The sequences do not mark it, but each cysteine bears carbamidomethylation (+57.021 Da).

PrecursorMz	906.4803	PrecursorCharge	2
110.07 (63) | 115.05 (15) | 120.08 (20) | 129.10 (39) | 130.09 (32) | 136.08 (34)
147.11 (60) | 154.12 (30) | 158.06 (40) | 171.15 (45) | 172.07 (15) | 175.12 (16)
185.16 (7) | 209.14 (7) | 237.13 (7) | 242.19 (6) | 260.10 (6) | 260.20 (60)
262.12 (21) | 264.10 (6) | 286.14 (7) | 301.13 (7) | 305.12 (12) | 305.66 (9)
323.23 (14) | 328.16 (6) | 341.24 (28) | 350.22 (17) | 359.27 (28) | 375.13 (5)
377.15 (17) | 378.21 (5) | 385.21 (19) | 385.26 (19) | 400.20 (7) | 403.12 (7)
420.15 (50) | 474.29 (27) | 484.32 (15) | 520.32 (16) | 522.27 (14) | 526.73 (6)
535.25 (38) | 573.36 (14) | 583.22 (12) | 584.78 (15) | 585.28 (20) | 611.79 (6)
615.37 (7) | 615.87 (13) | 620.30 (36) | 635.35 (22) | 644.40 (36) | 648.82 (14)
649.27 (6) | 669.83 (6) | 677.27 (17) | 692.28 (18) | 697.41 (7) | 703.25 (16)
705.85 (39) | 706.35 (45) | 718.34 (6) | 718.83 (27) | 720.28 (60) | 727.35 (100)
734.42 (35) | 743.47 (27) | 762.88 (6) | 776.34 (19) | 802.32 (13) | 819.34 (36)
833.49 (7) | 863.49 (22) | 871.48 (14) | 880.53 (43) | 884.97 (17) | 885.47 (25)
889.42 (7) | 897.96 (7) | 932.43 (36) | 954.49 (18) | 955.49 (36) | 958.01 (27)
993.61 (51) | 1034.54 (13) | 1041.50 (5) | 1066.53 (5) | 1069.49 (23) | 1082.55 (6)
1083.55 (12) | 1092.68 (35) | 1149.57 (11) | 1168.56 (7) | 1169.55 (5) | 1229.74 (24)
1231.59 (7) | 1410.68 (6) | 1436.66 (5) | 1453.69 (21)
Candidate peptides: {"(+43.01)-NFDYHVLHVAVDVIK": "80%"}
Measured neutral mass: 1810.946 Da
Peak labels: 147.11 y1 | 260.20 y2 | 359.27 y3 | 474.29 y4 | 573.36 y5 | 644.40 y6 | 743.47 y7 | 880.53 y8 | 993.61 y9 | 1092.68 y10 | 1229.74 y11 | 615.37 y11^2 | 158.06 b1 | 305.12 b2 | 420.15 b3 | 583.22 b4 | 720.28 b5 | 819.34 b6 | 932.43 b7 | 1069.49 b8 | 535.25 b8^2 | 1168.56 b9 | 584.78 b9^2 | 620.30 b10^2 | 669.83 b11^2 | 1453.69 b12 | 727.35 b12^2 | 129.10 y1-18 | 130.09 y1-17 | 242.19 y2-18 | 403.12 b3-17 | 703.25 b5-17 | 802.32 b6-17 | 526.73 b8-17^2 | 611.79 b10-17^2 | 1436.66 b12-17 | 718.34 b12-18^2 | 718.83 b12-17^2 | 692.28 a5 | 1041.50 a8 | 897.96 parent-17^2 | 209.14 int HV-28 | 237.13 int HV | 286.14 int AVD | 301.13 int YH | 350.22 int HVL | 385.21 int VAVD | 400.20 int YHV | 110.07 Imm-H | 120.08 Imm-F | 136.08 Imm-Y | 585.28 b9^2 isotope

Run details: The sample under study is from Mus musculus. A biotinylated, photoreactive chemoproteomics probe mimicking the osteogenic oxysterol 20(S)-hydroxycholesterol was used to map its protein interactors in membranes of living mouse fibroblasts. Probe pulldowns with competition by 20(S)-hydroxycholesterol and related sterols were quantified by TMT multiplexing or label-free analysis. Conditions of this sample: strain: NIH3T3; material: cell lysate; extract: biotinylated 20(S)-hydroxycholesterol probe pulldown. Enzymatic digestion was performed using trypsin. Fragmentation mode: HCD.